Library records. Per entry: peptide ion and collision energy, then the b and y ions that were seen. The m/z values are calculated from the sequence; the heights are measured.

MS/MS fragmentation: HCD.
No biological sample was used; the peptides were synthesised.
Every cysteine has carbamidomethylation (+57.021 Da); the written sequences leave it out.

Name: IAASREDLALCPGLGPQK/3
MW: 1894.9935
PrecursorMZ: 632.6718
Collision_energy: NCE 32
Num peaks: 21
147.113 260 y1
185.128 192 b2
348.706 316 y7++
372.224 115 y3
428.721 205 y8++
428.730 205 b8++
429.246 239 y4
542.330 79 y5
599.351 135 y6
696.404 999 y7
734.385 43 b14++
743.368 217 b7
856.435 615 y8
856.443 615 y16++
856.452 615 b8
891.962 158 y17++
927.489 528 b9
969.519 104 y9
1040.556 362 y10
1040.573 362 b10
1200.604 83 b11

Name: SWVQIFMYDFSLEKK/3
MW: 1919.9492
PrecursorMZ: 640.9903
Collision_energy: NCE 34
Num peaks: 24
147.113 62 y1
274.119 999 b2
275.208 168 y2
373.187 97 b3
376.221 25 y6++
404.250 71 y3
433.735 10 y7++
501.246 54 b4
515.266 50 y8++
517.334 68 y4
580.786 64 y9++
604.366 148 y5
614.330 46 b5
654.321 112 y10++
710.863 79 y11++
751.435 223 y6
761.398 20 b6
774.892 37 y12++
824.426 70 y13++
866.462 242 y7
1029.525 361 y8
1160.566 254 y9
1307.634 336 y10
1420.718 160 y11

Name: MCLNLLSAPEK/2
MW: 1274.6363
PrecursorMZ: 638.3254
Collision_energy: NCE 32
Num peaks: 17
147.113 79 y1
276.155 44 y2
292.078 789 b2
373.208 999 y3
405.162 124 b3
444.245 289 y4
519.205 88 b4
531.277 483 y5
572.805 36 y10++
632.289 78 b5
644.361 522 y6
745.374 12 b6
757.445 280 y7
871.488 599 y8
903.443 4 b8
984.572 746 y9
1144.603 221 y10

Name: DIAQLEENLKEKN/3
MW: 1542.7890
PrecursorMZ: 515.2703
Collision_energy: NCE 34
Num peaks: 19
133.061 999 y1
229.118 965 b2
261.156 330 y2
300.155 93 b3
373.214 19 y6++
390.198 62 y3
428.214 52 b4
437.735 53 y7++
502.256 109 y8++
518.293 155 y4
558.798 258 y9++
622.828 53 y10++
631.377 63 y5
658.346 350 y11++
670.341 20 b6
745.420 88 y6
874.463 86 y7
1003.505 139 y8
1116.589 117 y9

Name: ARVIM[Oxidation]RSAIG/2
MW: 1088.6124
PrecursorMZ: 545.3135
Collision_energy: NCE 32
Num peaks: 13
189.123 999 y2
228.146 949 b2
347.193 140 y4
372.221 399 b6++
415.737 287 b7++
440.298 309 b4
451.255 375 b8++
503.294 464 y5
507.797 733 b9++
587.333 242 b5
650.329 281 y6
763.413 518 y7
862.482 773 y8

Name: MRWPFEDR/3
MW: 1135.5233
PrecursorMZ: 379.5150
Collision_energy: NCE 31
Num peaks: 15
175.119 590 y1
237.618 97 b3++
286.144 47 b4++
288.149 623 b2
290.146 515 y2
332.158 54 y5++
419.188 999 y3
425.198 13 y6++
474.228 572 b3
503.249 234 y7++
566.257 578 y4
571.281 13 b4
663.310 156 y5
718.349 57 b5
849.389 18 y6

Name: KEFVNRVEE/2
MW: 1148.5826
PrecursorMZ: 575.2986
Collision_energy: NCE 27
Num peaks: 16
148.060 67 y1
258.145 117 b2
277.103 39 y2
387.716 26 b6++
405.213 97 b3
437.251 77 b7++
501.772 332 b8++
504.282 63 b4
532.273 25 y4
646.315 256 y5
745.384 254 y6
774.426 37 b6
873.494 67 b7
892.452 999 y7
1002.537 30 b8
1021.495 836 y8